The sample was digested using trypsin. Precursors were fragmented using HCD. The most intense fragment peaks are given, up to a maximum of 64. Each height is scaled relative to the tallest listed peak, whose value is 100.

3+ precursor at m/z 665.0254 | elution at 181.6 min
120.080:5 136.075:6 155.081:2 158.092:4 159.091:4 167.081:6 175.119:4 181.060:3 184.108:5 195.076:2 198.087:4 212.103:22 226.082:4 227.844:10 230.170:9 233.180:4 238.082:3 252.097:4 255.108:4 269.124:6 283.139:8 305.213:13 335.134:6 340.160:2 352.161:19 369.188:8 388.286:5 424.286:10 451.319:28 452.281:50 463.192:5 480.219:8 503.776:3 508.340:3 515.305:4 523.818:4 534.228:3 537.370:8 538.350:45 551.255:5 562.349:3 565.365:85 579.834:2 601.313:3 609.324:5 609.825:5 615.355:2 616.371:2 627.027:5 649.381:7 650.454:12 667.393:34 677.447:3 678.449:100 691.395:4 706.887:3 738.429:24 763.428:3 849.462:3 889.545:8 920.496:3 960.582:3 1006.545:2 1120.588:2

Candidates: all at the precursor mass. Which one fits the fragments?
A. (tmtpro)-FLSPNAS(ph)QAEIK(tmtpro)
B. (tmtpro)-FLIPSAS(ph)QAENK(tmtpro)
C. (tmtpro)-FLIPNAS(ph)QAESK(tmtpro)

It is C, (tmtpro)-FLIPNAS(ph)QAESK(tmtpro). b and y ions with a match: 3 for A, 4 for B and 9 for C.

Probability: 0.99
Assigned peaks:
ion	m/z
y1 +K(tmtpro)	451.319
y2 +S	538.350
y3 +E	667.393
y4 +A	738.429
b1 +(tmtpro)-F	452.281
b2 +L	565.365
b3 +I	678.449
b5 +PN	889.545
b6 +A	960.582
y3-H2O	649.381
y5-NH3	849.462
y7-H3PO4	1006.545
y7-H3PO4²⁺	503.776
y8-H3PO4	1120.588
y9-H3PO4²⁺	609.324
a1	424.286
a2	537.370
a3	650.454
int. PN-CO	184.108
int. PN	212.103
int. PNA	283.139
F immonium	120.080
intact tag	305.213
y9-H3PO4²⁺ M+1	609.825